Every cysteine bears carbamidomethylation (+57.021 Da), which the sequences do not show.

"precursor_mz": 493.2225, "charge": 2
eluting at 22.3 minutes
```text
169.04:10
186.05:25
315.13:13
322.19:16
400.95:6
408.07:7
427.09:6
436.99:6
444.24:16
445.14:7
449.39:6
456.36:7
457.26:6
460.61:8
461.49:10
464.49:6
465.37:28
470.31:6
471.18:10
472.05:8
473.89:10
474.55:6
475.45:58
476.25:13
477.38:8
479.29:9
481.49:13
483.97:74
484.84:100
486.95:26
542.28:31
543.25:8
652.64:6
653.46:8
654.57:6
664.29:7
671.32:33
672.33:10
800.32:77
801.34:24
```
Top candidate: GQEEGYFR
Confidence: 0.99
Calculated monoisotopic mass: 984.4301 Da
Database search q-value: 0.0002
Peptide ends: one end was not made by the enzyme
Order not shown by the fragments: G1-Q2, G5-Y6, F7-R8
Labelled peaks: 169.04 (b2-NH3), 186.05 (b2), 315.13 (b3), 322.19 (y2), 427.09 (b4-NH3), 444.24 (b4), 445.14 (b4 isotope), 483.97 (p-H2O^2+), 542.28 (y4), 543.25 (y4 isotope), 664.29 (b6), 671.32 (y5), 672.33 (y5 isotope), 800.32 (y6), 801.34 (y6 isotope)

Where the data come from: Sample details: run type: standard; material: synthetic tryptic peptide pool. For these measurements the instrument was Orbitrap Fusion ETD and fragmentation was done by CID. Fragments were measured at unit resolution, so match them within 0.5 m/z. The peptides are synthetic standards.